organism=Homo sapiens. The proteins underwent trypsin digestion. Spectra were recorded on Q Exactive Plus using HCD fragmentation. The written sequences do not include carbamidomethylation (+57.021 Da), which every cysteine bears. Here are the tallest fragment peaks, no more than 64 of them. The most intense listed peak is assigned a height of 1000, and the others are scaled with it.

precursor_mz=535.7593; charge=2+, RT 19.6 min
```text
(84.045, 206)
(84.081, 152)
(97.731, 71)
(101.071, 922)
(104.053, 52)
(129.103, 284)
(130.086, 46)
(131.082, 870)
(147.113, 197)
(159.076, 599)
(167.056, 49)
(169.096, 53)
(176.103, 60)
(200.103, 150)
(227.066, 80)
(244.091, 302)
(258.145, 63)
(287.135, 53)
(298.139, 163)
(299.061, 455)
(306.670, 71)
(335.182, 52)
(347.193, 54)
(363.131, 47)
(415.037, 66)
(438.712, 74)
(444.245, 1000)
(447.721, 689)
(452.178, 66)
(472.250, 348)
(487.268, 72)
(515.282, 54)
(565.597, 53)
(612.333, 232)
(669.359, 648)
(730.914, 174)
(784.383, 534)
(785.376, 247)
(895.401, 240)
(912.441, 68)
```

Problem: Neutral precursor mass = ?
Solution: 1069.504 Da, obtained as 2 × (m/z − 1.00728).

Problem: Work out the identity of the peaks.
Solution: {"y1": 147.11, "y3": 347.19, "y4": 444.25, "y5": 515.28, "y5(2+)": 258.15, "y6": 612.33, "y6(2+)": 306.67, "y7": 669.36, "y7(2+)": 335.18, "y8": 784.38, "y9": 912.44, "b2": 159.08, "b3": 287.14, "y1-18": 129.10, "y1-17": 130.09, "y9-18(2+)": 447.72, "a2": 131.08, "internal PA": 169.10, "internal AQ": 200.10, "internal QD": 244.09, "internal PAE": 298.14, "immonium E-18": 84.05, "immonium K-17": 84.08, "immonium Q": 101.07}

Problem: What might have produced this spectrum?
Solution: SAQDGPAPAEK - 0.99

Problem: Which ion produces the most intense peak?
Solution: m/z 444.245 is assigned as y4, that is, the last 4 residues (PAEK), charge 1+.